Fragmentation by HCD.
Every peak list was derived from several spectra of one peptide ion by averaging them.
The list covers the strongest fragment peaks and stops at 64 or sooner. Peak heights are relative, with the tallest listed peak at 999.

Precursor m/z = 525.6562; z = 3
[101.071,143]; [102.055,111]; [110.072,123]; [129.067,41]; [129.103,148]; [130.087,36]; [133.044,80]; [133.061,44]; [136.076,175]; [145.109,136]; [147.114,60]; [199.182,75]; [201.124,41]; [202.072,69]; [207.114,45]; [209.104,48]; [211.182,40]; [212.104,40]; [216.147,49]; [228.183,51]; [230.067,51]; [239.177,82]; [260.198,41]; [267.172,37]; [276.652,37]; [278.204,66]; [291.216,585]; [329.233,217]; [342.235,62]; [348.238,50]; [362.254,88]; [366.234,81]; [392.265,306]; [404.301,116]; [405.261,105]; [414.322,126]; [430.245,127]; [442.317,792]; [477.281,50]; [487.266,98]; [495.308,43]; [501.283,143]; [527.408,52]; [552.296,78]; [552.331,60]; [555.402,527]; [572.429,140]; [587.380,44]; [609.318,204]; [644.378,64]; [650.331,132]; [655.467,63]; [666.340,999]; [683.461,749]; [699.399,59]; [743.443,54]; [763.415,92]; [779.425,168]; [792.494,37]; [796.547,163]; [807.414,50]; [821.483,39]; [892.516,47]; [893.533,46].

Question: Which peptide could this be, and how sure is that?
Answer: (itraq4)-ALLLQLIGGC(cam)TK(itraq4)
Reliability: confident, 99%

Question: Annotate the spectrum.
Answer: imm. Q at 101.071, imm. C(cam) at 133.044, whole tag at 145.109, b1 at 216.147, y3++ at 276.652, y1 at 291.216, b2 at 329.233, y2 at 392.265, a3 at 414.322, b3 at 442.317, a4 at 527.408, y3 at 552.296, b4 at 555.402, y4 at 609.318, a5 at 655.467, y5 at 666.340, b5 at 683.461, y6 at 779.425, b6 at 796.547, y7 at 892.516, y7 iso1 at 893.533

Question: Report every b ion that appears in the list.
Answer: b1, b2, b3, b4, b5 and b6.

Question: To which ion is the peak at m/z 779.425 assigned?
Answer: It is y6 at m/z 779.425: the last 6 residues (IGGCTK), charge 1+.

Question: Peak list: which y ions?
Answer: y1, y2, y3, y4, y5, y6 and y7.